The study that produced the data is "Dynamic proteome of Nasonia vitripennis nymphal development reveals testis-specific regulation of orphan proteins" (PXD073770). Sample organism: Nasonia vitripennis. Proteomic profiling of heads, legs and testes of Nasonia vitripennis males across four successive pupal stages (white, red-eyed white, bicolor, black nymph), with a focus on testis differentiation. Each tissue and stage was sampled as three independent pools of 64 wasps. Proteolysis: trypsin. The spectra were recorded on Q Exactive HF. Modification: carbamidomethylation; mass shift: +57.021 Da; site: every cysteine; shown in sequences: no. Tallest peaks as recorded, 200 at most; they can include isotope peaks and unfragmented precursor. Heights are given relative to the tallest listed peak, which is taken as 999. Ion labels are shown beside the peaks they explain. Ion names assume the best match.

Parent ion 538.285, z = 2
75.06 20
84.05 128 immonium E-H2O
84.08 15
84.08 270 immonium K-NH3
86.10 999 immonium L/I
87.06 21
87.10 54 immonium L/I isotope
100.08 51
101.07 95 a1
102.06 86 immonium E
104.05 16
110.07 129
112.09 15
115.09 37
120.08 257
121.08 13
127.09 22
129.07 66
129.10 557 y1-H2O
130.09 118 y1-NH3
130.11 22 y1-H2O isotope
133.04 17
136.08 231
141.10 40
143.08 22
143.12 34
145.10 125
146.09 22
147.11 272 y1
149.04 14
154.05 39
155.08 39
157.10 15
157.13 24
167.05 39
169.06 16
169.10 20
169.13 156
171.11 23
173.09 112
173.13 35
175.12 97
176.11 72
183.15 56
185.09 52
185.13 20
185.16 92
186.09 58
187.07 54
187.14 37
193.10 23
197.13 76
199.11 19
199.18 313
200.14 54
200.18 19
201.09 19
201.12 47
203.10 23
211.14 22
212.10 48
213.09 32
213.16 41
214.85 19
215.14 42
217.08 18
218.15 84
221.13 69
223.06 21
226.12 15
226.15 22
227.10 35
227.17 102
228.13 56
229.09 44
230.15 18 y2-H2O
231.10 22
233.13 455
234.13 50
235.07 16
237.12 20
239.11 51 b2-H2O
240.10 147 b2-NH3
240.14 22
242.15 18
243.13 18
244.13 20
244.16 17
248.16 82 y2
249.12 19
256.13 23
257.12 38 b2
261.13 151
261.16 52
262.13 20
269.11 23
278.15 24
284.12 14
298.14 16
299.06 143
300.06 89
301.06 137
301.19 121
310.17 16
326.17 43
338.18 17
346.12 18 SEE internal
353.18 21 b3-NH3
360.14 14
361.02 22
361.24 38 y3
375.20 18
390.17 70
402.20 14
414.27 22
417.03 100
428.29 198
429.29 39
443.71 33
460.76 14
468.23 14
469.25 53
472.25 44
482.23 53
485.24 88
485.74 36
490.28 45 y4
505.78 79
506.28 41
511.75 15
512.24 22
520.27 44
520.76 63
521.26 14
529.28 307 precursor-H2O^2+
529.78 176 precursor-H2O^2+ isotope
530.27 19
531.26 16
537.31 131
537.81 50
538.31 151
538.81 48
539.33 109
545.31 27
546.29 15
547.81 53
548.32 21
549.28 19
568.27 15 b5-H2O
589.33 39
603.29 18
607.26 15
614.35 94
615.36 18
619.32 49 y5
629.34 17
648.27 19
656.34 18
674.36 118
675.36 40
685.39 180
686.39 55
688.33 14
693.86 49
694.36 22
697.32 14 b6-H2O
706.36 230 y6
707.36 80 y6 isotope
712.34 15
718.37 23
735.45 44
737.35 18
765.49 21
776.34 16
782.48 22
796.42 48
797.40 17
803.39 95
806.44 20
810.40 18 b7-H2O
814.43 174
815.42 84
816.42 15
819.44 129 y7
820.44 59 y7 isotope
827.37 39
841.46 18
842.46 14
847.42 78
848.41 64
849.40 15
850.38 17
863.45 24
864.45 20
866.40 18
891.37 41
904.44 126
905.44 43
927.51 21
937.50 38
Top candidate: QQISEELTK (prob. 99%)
Chemical formula: C45H78N12O18
Calculated mass: 1074.5557 Da
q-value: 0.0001
Organism: Nasonia vitripennis
Measured neutral mass: 1074.555 Da
Residues whose order the peaks leave open: none